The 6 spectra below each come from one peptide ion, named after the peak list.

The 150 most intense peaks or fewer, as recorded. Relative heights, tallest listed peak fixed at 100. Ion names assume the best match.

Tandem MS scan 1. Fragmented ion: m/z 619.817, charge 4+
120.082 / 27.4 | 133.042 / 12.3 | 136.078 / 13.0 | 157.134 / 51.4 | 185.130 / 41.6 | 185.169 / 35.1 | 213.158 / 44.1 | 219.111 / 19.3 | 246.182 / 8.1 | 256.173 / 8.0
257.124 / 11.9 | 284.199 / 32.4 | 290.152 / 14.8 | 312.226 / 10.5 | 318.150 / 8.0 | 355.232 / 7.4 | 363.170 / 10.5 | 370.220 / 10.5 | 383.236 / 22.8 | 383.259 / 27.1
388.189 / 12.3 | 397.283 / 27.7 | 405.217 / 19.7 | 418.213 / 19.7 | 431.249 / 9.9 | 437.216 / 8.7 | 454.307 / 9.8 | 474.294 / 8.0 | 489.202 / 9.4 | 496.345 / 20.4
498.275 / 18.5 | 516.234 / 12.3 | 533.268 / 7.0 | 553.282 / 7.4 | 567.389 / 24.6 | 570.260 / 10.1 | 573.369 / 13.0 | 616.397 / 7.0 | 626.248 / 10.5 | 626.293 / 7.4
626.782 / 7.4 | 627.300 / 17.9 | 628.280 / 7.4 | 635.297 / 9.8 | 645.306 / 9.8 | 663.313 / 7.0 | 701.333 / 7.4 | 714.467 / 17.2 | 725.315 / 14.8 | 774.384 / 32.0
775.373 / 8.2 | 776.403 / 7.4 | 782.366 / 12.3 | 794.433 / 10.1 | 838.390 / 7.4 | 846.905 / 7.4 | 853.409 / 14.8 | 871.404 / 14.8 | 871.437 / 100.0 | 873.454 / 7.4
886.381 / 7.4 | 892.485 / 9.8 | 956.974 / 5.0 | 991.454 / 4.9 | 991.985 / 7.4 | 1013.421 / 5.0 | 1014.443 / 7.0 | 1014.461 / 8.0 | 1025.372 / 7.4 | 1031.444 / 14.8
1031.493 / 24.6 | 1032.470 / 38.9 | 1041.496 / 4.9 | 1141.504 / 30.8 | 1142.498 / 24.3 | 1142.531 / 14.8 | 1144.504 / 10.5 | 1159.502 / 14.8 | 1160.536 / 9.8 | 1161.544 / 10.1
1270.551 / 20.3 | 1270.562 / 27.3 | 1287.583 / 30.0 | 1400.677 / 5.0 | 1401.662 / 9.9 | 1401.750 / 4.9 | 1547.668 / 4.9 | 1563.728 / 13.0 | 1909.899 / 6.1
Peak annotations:
y2: 246.182
y3: 383.236
y4: 498.275
y5: 627.300
y6: 774.384
y7: 871.437
y8: 1031.444
y8 2+: 516.234
y9: 1159.502
y10: 1287.583
y11: 1400.677
y12: 1563.728
y12 2+: 782.366
y15: 1909.899
b2: 185.130
b3: 284.199
b4: 397.283
b5: 496.345
b6: 567.389
b7: 714.467
y7-H2O: 853.409
y8-NH3: 1014.443
y9-H2O: 1141.504
y10-NH3: 1270.551
y10-H2O 2+: 635.297
y17-H2O 2+: 1031.493
a2: 157.134
int AF: 219.111
int QQ: 257.124
int AFA: 290.152
int AQY: 363.170
int QYL: 405.217
int AFAQ: 418.213
int PFED: 489.202
imm. F: 120.082
imm. C(cam): 133.042
imm. Y: 136.078
y9-H2O isotope: 1142.498
Matches:
* ALVLVAFAQYLQQC[Carbamidomethyl]PFEDHVK 99%
PTMs: carbamidomethylation on C14; Formula: C115H174N28O31S; Backbone bonds with an ion: 17 of 20; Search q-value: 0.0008

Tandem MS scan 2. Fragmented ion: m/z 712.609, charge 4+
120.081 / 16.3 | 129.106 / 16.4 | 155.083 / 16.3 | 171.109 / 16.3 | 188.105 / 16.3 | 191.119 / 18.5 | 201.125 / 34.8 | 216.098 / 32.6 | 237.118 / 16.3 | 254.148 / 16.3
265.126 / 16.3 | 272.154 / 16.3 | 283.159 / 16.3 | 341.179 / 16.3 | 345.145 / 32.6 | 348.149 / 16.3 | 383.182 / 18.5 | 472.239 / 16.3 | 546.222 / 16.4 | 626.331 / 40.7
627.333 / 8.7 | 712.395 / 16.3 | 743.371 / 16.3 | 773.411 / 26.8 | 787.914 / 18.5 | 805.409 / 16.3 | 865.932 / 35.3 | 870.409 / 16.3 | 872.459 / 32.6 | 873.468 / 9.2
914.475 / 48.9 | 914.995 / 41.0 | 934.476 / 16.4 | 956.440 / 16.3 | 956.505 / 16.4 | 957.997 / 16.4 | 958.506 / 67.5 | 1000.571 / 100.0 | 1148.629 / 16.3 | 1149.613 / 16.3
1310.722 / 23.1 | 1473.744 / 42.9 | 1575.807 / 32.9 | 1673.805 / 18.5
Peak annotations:
y6: 626.331
y7: 773.411
y8: 872.459
y9: 1000.571
y11: 1310.722
y12: 1473.744
y13 2+: 787.914
y16 2+: 914.475
y17 2+: 957.997
y22 3+: 805.409
b2: 216.098
b5-NH3: 546.222
a2: 188.105
int PG: 155.083
int VT: 201.125
int PGV: 254.148
int SPGV: 341.179
imm. F: 120.081
y6 isotope: 627.333
y8 isotope: 873.468
Matches:
* NTFAEVTGLSPGVTYYFKVFAVSHGR 90%
PTMs: none; Formula: C133H195N33O37; Backbone bonds with an ion: 11 of 25; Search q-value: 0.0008

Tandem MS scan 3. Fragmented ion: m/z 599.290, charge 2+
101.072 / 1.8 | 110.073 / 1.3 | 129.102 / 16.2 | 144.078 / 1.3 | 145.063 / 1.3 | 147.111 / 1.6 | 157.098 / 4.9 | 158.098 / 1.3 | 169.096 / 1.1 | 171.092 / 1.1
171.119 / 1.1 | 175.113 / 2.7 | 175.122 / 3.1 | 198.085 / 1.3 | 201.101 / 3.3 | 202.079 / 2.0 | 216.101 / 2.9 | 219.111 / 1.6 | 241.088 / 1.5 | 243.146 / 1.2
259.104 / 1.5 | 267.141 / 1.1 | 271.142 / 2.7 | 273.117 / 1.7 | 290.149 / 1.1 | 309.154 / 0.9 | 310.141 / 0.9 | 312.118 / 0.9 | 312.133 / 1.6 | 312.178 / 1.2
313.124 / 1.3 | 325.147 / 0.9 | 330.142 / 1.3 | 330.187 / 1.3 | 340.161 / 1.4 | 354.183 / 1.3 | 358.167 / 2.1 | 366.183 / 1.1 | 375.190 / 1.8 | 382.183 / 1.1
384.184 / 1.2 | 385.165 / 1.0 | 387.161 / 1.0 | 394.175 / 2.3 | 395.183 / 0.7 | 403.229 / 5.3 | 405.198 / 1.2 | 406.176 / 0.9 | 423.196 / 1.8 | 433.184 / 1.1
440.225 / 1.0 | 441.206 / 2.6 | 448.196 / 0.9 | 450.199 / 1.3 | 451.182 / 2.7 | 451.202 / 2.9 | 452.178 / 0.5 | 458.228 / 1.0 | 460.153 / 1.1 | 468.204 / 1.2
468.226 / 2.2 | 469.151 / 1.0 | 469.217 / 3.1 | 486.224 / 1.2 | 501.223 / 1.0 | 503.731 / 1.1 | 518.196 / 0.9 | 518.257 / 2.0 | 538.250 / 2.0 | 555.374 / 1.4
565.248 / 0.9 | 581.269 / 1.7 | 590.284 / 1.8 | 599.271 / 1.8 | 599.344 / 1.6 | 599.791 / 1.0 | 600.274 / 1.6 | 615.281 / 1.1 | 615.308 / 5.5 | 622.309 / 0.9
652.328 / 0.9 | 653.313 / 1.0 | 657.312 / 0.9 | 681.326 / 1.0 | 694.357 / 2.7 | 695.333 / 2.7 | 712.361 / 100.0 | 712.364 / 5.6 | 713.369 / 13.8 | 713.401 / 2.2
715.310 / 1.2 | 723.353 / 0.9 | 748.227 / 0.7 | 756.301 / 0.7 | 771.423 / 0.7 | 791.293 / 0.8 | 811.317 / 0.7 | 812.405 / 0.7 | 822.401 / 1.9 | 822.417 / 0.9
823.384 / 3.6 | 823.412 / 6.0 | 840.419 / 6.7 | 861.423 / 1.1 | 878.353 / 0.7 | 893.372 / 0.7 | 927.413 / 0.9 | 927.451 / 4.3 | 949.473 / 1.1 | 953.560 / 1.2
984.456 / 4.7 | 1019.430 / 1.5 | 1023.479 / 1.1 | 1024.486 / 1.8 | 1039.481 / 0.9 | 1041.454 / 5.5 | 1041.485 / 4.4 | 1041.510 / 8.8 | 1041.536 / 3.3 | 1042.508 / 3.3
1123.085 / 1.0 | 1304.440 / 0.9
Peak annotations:
y1: 175.122
y2: 290.149
y3: 403.229
y4: 518.257
y5: 615.308
y6: 712.361
y7: 840.419
y8: 927.451
y9: 984.456
y10: 1041.485
b2: 157.098
b4: 271.142
b5: 358.167
b6: 486.224
b11: 1023.479
y2-NH3: 273.117
y4-NH3: 501.223
y6-H2O: 694.357
y6-NH3: 695.333
y7-H2O: 822.401
y7-NH3: 823.384
y10-NH3: 1024.486
b5-H2O: 340.161
b6-H2O: 468.226
a2: 129.102
a4: 243.146
parent-H2O 2+: 590.284
int PPD: 310.141
int GGSQ: 330.142
int PPDID: 538.250
imm. Q: 101.072
y6 isotope: 713.369
Matches:
* GVGGSQPPDIDR 99%
PTMs: none; Formula: C49H80N16O19; Backbone bonds with an ion: 10 of 11; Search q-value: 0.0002

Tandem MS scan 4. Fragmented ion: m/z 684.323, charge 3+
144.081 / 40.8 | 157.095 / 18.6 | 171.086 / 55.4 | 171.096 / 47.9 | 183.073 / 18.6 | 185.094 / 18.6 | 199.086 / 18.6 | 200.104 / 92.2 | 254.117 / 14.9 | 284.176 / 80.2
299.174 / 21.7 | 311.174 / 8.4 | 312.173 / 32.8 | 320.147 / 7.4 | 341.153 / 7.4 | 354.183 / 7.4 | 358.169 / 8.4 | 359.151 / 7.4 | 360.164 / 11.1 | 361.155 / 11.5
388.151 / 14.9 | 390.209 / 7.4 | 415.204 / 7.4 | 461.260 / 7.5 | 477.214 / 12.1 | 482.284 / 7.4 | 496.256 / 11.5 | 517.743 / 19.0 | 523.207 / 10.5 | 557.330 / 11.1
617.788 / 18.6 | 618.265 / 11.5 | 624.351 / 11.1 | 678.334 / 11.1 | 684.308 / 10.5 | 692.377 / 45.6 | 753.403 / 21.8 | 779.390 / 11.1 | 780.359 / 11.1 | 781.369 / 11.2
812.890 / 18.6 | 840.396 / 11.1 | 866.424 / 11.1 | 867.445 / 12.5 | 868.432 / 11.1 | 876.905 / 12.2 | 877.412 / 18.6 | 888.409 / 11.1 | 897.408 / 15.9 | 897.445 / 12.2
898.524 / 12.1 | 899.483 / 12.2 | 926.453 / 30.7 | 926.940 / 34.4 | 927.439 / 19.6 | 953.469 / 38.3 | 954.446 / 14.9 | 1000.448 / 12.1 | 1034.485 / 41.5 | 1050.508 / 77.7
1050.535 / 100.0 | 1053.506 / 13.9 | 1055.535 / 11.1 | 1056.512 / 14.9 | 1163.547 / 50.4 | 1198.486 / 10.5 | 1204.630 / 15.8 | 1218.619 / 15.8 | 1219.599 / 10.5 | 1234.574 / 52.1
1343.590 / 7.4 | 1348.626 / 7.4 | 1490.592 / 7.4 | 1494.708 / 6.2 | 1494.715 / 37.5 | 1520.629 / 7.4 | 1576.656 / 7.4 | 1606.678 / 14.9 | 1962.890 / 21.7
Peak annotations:
y7: 840.396
y8: 897.445
y9: 1034.485
y9 2+: 517.743
y10: 1163.547
y11: 1234.574
y11 2+: 617.788
y13: 1494.715
y15 2+: 876.905
y16 2+: 926.453
b2: 200.104
b3: 299.174
y17-NH3: 1962.890
b2-NH3: 183.073
b9-NH3: 1000.448
parent-H2O 3+: 678.334
y15 2+ isotope: 877.412
Matches:
* AQVEEFLAEHGSEYQSVK 90%
PTMs: none; Formula: C90H135N23O32; Backbone bonds with an ion: 8 of 17; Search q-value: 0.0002

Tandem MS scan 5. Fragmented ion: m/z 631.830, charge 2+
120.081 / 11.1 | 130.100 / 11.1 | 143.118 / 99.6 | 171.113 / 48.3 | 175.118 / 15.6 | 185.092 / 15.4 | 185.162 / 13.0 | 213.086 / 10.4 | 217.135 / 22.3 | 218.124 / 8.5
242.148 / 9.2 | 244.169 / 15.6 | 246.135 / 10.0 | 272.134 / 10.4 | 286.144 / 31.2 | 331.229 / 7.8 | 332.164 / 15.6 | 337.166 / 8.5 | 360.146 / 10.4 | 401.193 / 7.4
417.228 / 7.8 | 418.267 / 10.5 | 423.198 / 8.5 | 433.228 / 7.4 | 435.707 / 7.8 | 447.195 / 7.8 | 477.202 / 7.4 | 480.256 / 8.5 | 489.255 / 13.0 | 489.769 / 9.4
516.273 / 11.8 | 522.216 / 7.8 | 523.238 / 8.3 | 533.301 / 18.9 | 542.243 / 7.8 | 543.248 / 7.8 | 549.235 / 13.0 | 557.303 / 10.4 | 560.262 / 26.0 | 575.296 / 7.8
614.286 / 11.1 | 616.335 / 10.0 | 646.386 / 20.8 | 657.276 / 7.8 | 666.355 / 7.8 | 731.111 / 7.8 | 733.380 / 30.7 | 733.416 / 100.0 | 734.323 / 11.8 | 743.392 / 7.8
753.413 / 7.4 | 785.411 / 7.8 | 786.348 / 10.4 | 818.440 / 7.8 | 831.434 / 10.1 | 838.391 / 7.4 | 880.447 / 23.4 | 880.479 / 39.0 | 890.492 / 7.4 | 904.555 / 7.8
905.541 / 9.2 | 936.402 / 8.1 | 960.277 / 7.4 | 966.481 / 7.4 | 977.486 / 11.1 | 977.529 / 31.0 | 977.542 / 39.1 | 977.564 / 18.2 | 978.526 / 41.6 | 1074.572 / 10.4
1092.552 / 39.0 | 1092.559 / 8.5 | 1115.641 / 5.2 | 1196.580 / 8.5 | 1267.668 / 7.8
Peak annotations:
y3: 331.229
y4: 418.267
y5: 533.301
y6: 646.386
y7: 733.416
y8: 880.479
y9: 977.529
y10: 1092.559
b2: 171.113
b3: 286.144
y5-NH3: 516.273
y9-H2O 2+: 480.256
a2: 143.118
imm. F: 120.081
Matches:
* GIDPFSLDSLAK 85%
* GIDPFSLDALSK 15%
The fragments do not clearly separate these candidates.
PTMs: none; Formula: C57H91N13O19; Backbone bonds with an ion: 8 of 11; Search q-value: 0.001

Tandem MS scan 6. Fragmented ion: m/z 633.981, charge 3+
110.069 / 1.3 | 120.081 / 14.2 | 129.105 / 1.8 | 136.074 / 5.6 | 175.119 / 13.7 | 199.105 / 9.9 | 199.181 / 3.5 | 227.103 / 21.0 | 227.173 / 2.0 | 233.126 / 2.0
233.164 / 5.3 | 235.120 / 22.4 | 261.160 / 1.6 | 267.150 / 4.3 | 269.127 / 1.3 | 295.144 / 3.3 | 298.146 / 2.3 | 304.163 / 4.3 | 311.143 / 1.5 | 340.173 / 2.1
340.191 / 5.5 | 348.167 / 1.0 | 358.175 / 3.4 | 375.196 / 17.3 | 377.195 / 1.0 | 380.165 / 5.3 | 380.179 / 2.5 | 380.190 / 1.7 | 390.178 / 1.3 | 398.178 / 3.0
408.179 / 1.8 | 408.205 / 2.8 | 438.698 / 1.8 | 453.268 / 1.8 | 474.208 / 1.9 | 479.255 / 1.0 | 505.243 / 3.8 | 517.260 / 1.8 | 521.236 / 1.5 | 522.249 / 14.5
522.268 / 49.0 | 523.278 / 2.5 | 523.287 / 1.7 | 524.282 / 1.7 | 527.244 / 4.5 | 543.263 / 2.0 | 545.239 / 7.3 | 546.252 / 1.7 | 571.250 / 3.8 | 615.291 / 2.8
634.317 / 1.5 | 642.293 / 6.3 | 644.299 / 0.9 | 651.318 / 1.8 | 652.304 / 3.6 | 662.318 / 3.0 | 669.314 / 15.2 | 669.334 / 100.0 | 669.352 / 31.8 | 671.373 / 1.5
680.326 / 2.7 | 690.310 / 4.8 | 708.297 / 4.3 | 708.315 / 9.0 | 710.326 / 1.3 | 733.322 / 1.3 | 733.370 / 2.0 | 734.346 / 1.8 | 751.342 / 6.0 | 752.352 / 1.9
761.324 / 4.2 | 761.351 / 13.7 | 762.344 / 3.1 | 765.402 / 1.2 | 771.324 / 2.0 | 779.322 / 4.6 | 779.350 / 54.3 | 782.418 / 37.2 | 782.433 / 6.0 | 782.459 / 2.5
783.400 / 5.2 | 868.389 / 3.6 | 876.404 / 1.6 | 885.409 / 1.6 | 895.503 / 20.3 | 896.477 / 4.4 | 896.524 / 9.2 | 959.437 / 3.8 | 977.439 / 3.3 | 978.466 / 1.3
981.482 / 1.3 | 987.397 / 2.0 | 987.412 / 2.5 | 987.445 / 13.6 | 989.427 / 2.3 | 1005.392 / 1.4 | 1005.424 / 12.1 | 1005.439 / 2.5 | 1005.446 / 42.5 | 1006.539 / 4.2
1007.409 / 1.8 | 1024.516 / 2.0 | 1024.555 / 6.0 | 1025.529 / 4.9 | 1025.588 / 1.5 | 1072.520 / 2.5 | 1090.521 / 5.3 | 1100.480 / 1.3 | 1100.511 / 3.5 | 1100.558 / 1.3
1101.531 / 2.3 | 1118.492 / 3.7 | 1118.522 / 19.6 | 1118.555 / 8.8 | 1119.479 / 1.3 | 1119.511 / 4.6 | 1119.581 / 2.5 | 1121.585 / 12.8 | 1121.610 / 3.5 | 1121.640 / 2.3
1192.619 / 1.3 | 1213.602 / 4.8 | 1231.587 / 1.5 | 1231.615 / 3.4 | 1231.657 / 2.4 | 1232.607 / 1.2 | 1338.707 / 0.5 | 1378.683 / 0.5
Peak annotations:
y1: 175.119
y2: 304.163
y3: 375.196
y4: 522.268
y5: 669.334
y6: 782.418
y7: 895.503
y8: 1024.555
y9: 1121.610
y10: 1192.619
b2: 235.120
b3: 398.178
b5: 708.315
b6: 779.350
b6 2+: 390.178
b7: 876.404
b7 2+: 438.698
b8: 1005.446
b9: 1118.522
b10: 1231.615
b11: 1378.683
y3-NH3: 358.175
y4-NH3: 505.243
y5-H2O: 651.318
y5-NH3: 652.304
y6-NH3: 765.402
y8-H2O: 1006.539
y11-H2O 2+: 669.352
b3-H2O: 380.165
b4-H2O: 527.244
b5-H2O: 690.310
b6-H2O: 761.351
b8-H2O: 987.445
b9-H2O: 1100.511
b10-H2O: 1213.602
int PE-CO: 199.105
int LL-CO: 199.181
int PE: 227.103
int LL: 227.173
int LF-CO: 233.164
int LF: 261.160
int FF-CO: 267.150
int FF: 295.144
int PELL: 453.268
int YFYA: 545.239
int PYFYA: 642.293
imm. H: 110.069
imm. F: 120.081
imm. Y: 136.074
Matches:
* HPYFYAPELLFFAER 99%
PTMs: none; Formula: C95H126N20O22; Backbone bonds with an ion: 12 of 14; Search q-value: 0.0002

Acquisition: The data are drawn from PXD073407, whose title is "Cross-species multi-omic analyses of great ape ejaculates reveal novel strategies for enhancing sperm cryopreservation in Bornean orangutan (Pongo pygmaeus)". Species in the dataset: Pan troglodytes and Pongo pygmaeus. Proteins were proteolysed with trypsin. The experiment used Orbitrap Fusion as its mass spectrometer.